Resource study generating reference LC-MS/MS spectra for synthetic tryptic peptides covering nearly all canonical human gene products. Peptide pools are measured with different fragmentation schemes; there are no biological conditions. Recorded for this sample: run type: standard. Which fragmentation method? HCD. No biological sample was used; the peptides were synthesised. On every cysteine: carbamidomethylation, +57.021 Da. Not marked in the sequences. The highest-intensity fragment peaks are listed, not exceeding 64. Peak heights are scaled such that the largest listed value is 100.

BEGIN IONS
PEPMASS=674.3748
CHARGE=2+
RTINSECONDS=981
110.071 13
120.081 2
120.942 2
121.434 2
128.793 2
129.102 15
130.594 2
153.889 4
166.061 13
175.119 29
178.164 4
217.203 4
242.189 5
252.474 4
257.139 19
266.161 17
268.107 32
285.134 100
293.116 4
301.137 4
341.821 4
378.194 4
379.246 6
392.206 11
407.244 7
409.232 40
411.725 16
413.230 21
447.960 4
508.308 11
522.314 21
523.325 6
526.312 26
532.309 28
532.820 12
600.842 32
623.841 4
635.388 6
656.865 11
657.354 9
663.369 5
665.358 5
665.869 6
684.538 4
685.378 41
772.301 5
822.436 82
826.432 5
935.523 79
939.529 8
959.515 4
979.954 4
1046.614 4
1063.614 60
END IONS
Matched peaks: 110.071 immonium H | 120.081 immonium F | 175.119 y_1+ | 257.139 a_2+ | 266.161 internal HK | 285.134 b_2+ | 379.246 internal HKL | 392.206 y_3-NH3+ | 409.232 y_3+ | 411.725 y_6++ | 413.230 b_3+ | 508.308 b_4-H2O+ | 522.314 y_4+ | 526.312 b_4+ | 532.309 y_8++ | 600.842 y_9++ | 663.369 b_5+ | 665.358 parent-H2O++ | 665.869 parent-NH3++ | 685.378 y_5+ | 822.436 y_6+ | 826.432 b_6+ | 935.523 y_7+ | 939.529 b_7+ | 1063.614 y_8+
Assignment: FHKLHYLPHR
Probability: 99%
PTMs: none
Theoretical neutral mass: 1346.7360 Da
Precursor error: -0.7 ppm
Matched intensity: 78%
Backbone bonds with an ion: 8 of 9
Order not fixed by the main ion series: P8-H9